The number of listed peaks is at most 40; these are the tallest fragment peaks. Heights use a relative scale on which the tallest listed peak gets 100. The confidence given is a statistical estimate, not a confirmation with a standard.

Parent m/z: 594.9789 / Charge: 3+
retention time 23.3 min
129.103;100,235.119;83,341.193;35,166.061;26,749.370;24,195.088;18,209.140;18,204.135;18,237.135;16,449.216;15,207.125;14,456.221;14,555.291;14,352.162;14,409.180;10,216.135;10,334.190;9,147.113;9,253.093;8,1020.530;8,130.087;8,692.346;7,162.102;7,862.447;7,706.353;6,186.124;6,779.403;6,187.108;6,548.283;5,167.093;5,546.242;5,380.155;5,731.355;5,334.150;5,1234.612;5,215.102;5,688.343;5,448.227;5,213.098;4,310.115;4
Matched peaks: y1 147.11, y2 204.14, y3 341.19, y4 456.22, y5 555.29, y6 692.35, y7 749.37, y8 862.45, y10 1020.53, y12 1234.61, b2 216.14, y1-H2O 129.10, y1-NH3 130.09, y2-H2O 186.12, y2-NH3 187.11, y7-H2O 731.36, DHG internal 310.12, PHV internal 334.19, HVN(deam) internal 352.16, GHVD internal 409.18, PHVN(deam) internal 449.22, PHVN(deam)V internal 548.28
Putative IDs:
1. SKPHVN(deam)VGTIGHVDHGK 95%
Chemical formula: C77H123N25O24 | Theoretical neutral mass: 1781.9173 Da | Error: -1.4 ppm | Matched intensity: 58% | Bond coverage: 11 of 16 | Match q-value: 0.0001 | Protein's organism: Proteus mirabilis | Precursor neutral mass: 1781.915 Da

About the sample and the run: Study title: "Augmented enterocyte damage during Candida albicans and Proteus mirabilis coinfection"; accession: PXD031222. Organisms in this study: Candida albicans and Proteus mirabilis HI4320. Sample details: strain: HI4320; medium: KBM cell culture medium; treatment: none (unconditioned medium); time: 5 h. Proteins were digested with trypsin. Acquired on Q Exactive HF.